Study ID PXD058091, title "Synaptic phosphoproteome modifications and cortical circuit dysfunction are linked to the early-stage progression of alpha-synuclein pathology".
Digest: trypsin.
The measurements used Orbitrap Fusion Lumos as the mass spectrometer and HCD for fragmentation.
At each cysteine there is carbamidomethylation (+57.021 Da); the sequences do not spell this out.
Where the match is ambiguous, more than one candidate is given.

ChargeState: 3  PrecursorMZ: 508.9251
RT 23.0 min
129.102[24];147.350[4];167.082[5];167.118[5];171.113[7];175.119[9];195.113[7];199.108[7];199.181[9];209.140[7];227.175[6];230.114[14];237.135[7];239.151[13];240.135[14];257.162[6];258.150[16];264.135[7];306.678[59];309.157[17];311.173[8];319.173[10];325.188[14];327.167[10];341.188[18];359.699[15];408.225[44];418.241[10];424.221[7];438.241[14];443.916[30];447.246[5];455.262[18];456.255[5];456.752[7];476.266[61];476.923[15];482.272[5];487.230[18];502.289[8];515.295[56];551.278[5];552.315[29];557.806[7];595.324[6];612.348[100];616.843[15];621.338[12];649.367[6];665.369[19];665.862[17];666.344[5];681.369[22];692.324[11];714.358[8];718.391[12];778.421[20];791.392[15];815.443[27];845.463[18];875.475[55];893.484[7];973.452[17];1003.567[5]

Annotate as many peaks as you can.
- a2, 167.118
- int PT-CO, 171.113
- y1, 175.119
- b2, 195.113
- int PT, 199.108
- int TQ, 230.114
- int QK, 257.162
- y5++, 258.150
- y6++, 306.678
- int PTQ-H2O, 309.157
- y3, 319.173
- b6++, 325.188
- int PTQ, 327.167
- y7-H3PO4++, 341.188
- b8-H3PO4++, 408.225
- y4, 418.241
- b4, 424.221
- y9-H3PO4++, 438.241
- int PTQK, 455.262
- b9-H3PO4++, 456.752
- prec-H3PO4+++, 476.266
- y9++, 487.230
- y10-H3PO4++, 502.289
- y5, 515.295
- y10++, 551.278
- b5, 552.315
- y6-NH3, 595.324
- y6, 612.348
- y12-H3PO4++, 616.843
- b6, 649.367
- y13-H3PO4++, 665.369
- y7-H3PO4, 681.369
- y13++, 714.358
- y8-H3PO4, 778.421
- b8-H3PO4, 815.443
- y9-H3PO4, 875.475
- y9, 973.452
- y10-H3PO4, 1003.567

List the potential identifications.
PPTQKPPS(ph)PPVSGR, probability 0.99

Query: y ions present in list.
y1, y3, y4, y5, y6, y9, y10 and y13.

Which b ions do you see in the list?
b2, b4, b5 and b6.

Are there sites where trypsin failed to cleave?
It has none.

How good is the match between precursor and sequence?
Taking 508.9239 as the calculated m/z, the error equals +2.4 ppm.